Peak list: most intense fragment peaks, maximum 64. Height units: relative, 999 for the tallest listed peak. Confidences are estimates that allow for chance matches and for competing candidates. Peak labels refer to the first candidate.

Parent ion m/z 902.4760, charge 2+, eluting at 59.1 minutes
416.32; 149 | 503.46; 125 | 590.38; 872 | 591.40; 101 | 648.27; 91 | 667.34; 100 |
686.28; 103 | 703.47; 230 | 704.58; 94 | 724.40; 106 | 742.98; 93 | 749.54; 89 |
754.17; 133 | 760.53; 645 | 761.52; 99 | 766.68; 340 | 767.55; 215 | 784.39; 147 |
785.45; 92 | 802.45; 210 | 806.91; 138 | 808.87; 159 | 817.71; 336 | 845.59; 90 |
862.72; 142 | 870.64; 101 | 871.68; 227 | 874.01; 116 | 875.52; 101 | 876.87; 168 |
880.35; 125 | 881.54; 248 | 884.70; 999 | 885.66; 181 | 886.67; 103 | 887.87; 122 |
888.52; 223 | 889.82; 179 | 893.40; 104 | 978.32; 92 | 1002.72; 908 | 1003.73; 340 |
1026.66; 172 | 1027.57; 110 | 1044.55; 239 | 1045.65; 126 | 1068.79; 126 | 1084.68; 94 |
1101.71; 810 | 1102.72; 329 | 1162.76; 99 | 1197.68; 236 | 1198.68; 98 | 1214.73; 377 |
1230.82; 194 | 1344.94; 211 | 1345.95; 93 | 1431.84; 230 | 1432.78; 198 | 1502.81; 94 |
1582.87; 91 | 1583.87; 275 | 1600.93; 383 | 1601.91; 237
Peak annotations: 416.32 (y4); 503.46 (y5 +S); 590.38 (y6 +S); 760.53 (y8 +GI); 888.52 (y9 +Q); 1002.72 (y10 +N); 1101.71 (y11 +V); 1230.82 (y12 +E); 1344.94 (y13 +N); 1431.84 (y14 +S); 817.71 (y16++ +TT); 874.01 (y17++ +I); 802.45 (b8); 1044.55 (b10 +NQ); 1214.73 (b12 +GI); 1600.93 (b16); 870.64 (y9-H2O); 784.39 (b8-H2O); 1026.66 (b10-H2O); 1197.68 (b12-NH3); 1582.87 (b16-H2O); 1583.87 (b16-NH3); 703.47 (y7 or b7); 591.40 (y6 13C); 761.52 (y8 13C); 1003.73 (y10 13C); 1045.65 (b10 13C); 1102.72 (y11 13C); 1198.68 (b12-NH3 13C); 1345.95 (y13 13C); 1432.78 (y14 13C); 1601.91 (b16 13C)
Shortlist:
#1 GITTSNEVNQGISSLVGK 0.99
Modified residues: none | Chemical formula: C75H130N22O29 | Theoretical neutral mass: 1802.9374 Da | Precursor error: +0.0 ppm | Share of listed intensity explained: 63% | Cleavages seen: 13 of 17 | Neutral mass: 1802.937 Da | Stretches of unproven order: G11-I12, L15-V16, G17-K18

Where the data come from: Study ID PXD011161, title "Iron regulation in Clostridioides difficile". The material is from Clostridioides difficile 050-P50-2011. Digestion protease: trypsin. These are CID spectra acquired on LTQ Orbitrap Elite. Fragments were measured at unit resolution, so match them within 0.5 m/z.